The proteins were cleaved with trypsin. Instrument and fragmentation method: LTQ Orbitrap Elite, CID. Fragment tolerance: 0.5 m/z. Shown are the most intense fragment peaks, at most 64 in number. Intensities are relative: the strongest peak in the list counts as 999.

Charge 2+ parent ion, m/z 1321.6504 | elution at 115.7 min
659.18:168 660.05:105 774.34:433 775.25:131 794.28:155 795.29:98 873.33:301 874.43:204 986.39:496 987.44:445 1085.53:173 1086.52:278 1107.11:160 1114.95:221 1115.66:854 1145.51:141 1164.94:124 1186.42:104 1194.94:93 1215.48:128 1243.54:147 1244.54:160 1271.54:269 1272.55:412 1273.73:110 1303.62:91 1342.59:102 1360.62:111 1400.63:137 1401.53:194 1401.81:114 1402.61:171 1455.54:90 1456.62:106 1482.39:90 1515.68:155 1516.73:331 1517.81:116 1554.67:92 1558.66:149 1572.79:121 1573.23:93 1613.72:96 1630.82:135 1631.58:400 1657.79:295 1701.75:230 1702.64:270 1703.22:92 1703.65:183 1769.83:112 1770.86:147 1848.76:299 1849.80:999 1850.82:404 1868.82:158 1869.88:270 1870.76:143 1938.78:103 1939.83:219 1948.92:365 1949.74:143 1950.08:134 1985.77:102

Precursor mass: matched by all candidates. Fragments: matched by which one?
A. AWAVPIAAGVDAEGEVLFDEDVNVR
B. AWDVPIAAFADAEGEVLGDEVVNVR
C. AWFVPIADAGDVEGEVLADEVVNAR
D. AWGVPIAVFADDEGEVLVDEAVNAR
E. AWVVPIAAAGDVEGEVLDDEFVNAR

AWGVPIAVFADDEGEVLVDEAVNAR (D). Matched b and y fragment ions: 0 for A, 1 for B, 6 for C, 16 for D and 0 for E.

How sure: secure, 99%
Peak labels: y6 659.18; y7 774.34; y7 isotope 775.25; b8 794.28; b8 isotope 795.29; y8 873.33; y8 isotope 874.43; y9 986.39; y10 1085.53; y21^2 1114.95; y12 1271.54; y13 1400.63; y14 1515.68; y16 1701.75; y16 isotope 1702.64; b17 1769.83; b17 isotope 1770.86; y17 1848.76; b18 1868.82